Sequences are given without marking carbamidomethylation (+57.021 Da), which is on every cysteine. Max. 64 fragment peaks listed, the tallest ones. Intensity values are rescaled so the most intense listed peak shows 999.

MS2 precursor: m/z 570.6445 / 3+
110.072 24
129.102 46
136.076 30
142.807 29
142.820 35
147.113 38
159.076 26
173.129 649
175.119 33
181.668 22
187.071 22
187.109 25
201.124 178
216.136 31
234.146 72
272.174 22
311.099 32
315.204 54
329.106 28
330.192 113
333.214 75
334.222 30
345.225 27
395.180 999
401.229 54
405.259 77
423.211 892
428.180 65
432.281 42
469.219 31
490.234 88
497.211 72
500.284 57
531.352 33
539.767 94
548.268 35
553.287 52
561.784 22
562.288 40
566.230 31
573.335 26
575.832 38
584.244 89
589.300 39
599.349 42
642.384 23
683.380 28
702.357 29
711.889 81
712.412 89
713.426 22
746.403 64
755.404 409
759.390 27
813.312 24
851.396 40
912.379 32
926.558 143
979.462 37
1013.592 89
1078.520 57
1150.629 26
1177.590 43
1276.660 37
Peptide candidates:
1. SLSGGSAHSPAVQVVVSK: 99%
Modifications: none; Chemical formula: C73H124N22O25; Share of listed intensity explained: 36%; Cleavages seen: 11 of 17; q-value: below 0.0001; Protein match: Uncharacterized protein (Rv0123, O07173); Location: 65-82; Organism: Mycobacterium tuberculosis; Neutral mass: 1708.912 Da; Order taken from the database: S1-L2, G5-A7, P10-Q13
Interpreted peaks:
110.072 24 immonium H
129.102 46 y(1)-H2O
136.076 30 unknown
142.807 29 unknown
142.820 35 unknown
147.113 38 y(1)
159.076 26 unknown
173.129 649 a(2)
175.119 33 unknown
181.668 22 unknown
187.071 22 unknown
187.109 25 unknown
201.124 178 b(2)
216.136 31 y(2)-H2O
234.146 72 y(2)
272.174 22 unknown
311.099 32 unknown
315.204 54 y(3)-H2O
329.106 28 unknown
330.192 113 unknown
333.214 75 y(3)
334.222 30 unknown
345.225 27 unknown
395.180 999 unknown
401.229 54 unknown
405.259 77 unknown
423.211 892 unknown
428.180 65 unknown
432.281 42 y(4)
469.219 31 unknown
490.234 88 unknown
497.211 72 unknown
500.284 57 unknown
531.352 33 y(5)
539.767 94 unknown
548.268 35 unknown
553.287 52 unknown
561.784 22 unknown
562.288 40 unknown
566.230 31 unknown
573.335 26 unknown
575.832 38 y(11)^2
584.244 89 unknown
589.300 39 unknown
599.349 42 unknown
642.384 23 y(6)-NH3
683.380 28 y(14)^2
702.357 29 unknown
711.889 81 y(15)^2
712.412 89 unknown
713.426 22 unknown
746.403 64 y(16)-H2O^2
755.404 409 y(16)^2
759.390 27 unknown
813.312 24 unknown
851.396 40 unknown
912.379 32 unknown
926.558 143 y(9)
979.462 37 unknown
1013.592 89 y(10)
1078.520 57 unknown
1150.629 26 unknown
1177.590 43 unknown
1276.660 37 unknown

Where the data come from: Sample source (organism): Mycobacterium tuberculosis H37Rv. The protease used was trypsin. Which instrument? Orbitrap Eclipse.